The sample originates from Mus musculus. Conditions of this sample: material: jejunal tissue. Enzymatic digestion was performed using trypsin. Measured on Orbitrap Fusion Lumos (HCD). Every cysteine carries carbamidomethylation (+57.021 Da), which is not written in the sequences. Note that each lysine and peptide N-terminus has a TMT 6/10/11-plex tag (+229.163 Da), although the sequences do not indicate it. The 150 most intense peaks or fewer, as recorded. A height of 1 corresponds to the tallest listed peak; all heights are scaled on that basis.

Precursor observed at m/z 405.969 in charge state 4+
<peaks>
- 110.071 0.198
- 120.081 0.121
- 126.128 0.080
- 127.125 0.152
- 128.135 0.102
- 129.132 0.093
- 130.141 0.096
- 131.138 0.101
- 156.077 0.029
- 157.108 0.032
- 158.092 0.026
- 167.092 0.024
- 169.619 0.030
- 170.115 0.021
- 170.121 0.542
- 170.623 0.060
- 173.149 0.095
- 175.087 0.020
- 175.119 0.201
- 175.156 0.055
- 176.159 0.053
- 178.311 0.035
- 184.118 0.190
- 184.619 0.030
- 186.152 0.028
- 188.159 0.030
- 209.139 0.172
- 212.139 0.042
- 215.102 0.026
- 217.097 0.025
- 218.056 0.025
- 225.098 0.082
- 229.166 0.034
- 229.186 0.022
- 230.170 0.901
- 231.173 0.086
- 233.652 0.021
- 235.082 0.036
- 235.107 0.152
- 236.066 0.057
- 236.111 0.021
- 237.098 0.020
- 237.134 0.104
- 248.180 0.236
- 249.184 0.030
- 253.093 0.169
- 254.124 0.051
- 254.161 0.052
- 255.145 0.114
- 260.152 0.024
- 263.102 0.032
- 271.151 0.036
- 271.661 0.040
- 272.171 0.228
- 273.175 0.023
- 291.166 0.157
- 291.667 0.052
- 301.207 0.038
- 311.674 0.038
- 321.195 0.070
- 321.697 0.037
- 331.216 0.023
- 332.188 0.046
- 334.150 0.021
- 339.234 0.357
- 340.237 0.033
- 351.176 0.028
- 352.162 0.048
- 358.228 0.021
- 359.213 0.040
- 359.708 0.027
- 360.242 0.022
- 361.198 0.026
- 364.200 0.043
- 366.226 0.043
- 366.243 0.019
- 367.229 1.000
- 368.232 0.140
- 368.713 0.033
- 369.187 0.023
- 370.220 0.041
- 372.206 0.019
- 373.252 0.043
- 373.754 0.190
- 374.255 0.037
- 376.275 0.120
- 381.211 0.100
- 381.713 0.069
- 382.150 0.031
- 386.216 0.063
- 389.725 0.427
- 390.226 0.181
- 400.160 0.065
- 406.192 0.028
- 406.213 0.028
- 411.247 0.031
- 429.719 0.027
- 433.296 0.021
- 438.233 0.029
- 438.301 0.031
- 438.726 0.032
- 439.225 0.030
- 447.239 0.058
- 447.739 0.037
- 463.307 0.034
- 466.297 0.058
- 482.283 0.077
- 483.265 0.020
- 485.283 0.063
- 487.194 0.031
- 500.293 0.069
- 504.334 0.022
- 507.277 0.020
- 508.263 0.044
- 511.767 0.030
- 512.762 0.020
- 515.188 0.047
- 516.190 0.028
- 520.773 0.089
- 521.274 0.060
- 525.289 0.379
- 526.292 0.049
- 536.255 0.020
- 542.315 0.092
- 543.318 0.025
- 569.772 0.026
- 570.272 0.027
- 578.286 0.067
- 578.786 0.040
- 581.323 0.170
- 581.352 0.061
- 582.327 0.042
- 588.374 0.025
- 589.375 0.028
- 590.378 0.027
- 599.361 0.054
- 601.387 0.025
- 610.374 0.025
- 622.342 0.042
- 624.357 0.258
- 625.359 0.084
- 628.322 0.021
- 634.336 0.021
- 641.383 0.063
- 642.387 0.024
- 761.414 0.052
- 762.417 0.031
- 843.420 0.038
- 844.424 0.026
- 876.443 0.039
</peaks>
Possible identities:
  HVDFDHVNRPR (confidence 99%)
Mods: only the fixed ones | Formula: C68[13C]4H110N23[15N]O19 | Theoretical neutral mass: 1619.8484 Da | Matched intensity: 72% | Cleavages seen: 9 of 10 | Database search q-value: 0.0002 | Source protein: Lactase/phlorizin hydrolase (Lct, F8VPT3) | Position in protein: 1340-1350 | Protein's organism: Mus musculus | Peptide ends: one end was not made by the enzyme
Labelled peaks: imm(H) = 110.071, imm(F) = 120.081, reporter = 126.128, reporter = 127.125, reporter = 128.135, reporter = 129.132, reporter = 130.141, reporter = 131.138, y1-H2O+ = 157.108, y1-NH3+ = 158.092, y1+ = 175.119, b1++ = 184.118, b1++ iso1 = 184.619, internal HV-CO = 209.139, internal VD = 215.102, internal DH-CO = 225.098, intact tag = 230.170, intact tag iso1 = 231.173, b2++ = 233.652, internal DF-CO = 235.107, internal DF-CO iso1 = 236.111, internal HV = 237.134, internal DH = 253.093, y2-H2O+ = 254.161, y2-NH3+ = 255.145, y6+++ = 260.152, internal DF = 263.102, internal NR = 271.151, y4++ = 271.661, y2+ = 272.171, y2+ iso1 = 273.175, b3++ = 291.166, b3++ iso1 = 291.667, y5++ = 321.195, y5++ iso1 = 321.697, a1+ = 339.234, a1+ iso1 = 340.237, internal HVN = 351.176, internal DHV = 352.162, b1+ = 367.229, b1+ iso1 = 368.232, internal VNR = 370.220, y6-NH3++ = 381.211, y6-NH3++ iso1 = 381.713, y6++ = 389.725, y6++ iso1 = 390.226, internal FDH = 400.160, y3-NH3+ = 411.247, y7-H2O++ = 438.233, a2+ = 438.301, y7-NH3++ = 438.726, y7-NH3++ iso1 = 439.225, y7++ = 447.239, y7++ iso1 = 447.739, b2+ = 466.297, internal HVNR = 507.277, y8-H2O++ = 511.767, internal DFDH = 515.188, internal DFDH iso1 = 516.190, y8++ = 520.773, y8++ iso1 = 521.274, y4-NH3+ = 525.289, y4-NH3+ iso1 = 526.292, y4+ = 542.315, y4+ iso1 = 543.318, y9-NH3++ = 569.772, y9-NH3++ iso1 = 570.272, y9++ = 578.286, y9++ iso1 = 578.786, b3+ = 581.323, b3+ iso1 = 582.327, y5-NH3+ = 624.357, y5-NH3+ iso1 = 625.359, y5+ = 641.383, y5+ iso1 = 642.387, y6-NH3+ = 761.414, y6-NH3+ iso1 = 762.417, b5+ = 843.420, b5+ iso1 = 844.424, y7-NH3+ = 876.443